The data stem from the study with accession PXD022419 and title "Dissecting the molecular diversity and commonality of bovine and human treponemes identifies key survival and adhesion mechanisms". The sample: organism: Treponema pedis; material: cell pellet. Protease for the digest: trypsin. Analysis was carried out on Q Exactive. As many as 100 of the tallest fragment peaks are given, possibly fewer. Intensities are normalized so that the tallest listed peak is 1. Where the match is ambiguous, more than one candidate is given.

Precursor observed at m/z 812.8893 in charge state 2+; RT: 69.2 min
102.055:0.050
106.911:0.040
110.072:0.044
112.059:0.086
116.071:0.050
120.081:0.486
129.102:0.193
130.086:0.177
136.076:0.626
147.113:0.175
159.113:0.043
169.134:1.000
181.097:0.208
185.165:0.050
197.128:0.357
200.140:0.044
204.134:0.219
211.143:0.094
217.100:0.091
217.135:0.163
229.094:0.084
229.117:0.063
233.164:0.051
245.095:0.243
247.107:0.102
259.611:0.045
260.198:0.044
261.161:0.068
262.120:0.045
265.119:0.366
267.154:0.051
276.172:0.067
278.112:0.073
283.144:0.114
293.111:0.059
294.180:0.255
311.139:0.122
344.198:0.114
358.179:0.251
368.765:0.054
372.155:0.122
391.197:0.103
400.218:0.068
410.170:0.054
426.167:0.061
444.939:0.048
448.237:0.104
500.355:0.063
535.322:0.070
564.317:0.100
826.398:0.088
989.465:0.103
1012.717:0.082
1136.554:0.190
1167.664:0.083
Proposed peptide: EYPVFYFDFNVGK (0.99)
Mods: none | Molecular formula: C81H105N15O21 | Monoisotopic mass: 1623.7609 Da | Precursor mass error: +1.9 ppm | Explained intensity: 42% | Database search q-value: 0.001 | Neutral mass: 1623.764 Da | Order taken from the database: E1-Y2, P3-V4, F7-D8, F9-V11
Matched peaks: y1 at 147.113, y2 at 204.134, y5 at 564.317, y7 at 826.398, y8 at 989.465, y9 at 1136.554, b2 at 293.111, y1-H2O at 129.102, y1-NH3 at 130.086, y4-NH3 at 400.218, b3-H2O at 372.155, a1 at 102.055, a2 at 265.119, PVF internal at 344.198, FDF internal at 410.170, YFD internal at 426.167, imm. F at 120.081, imm. Y at 136.076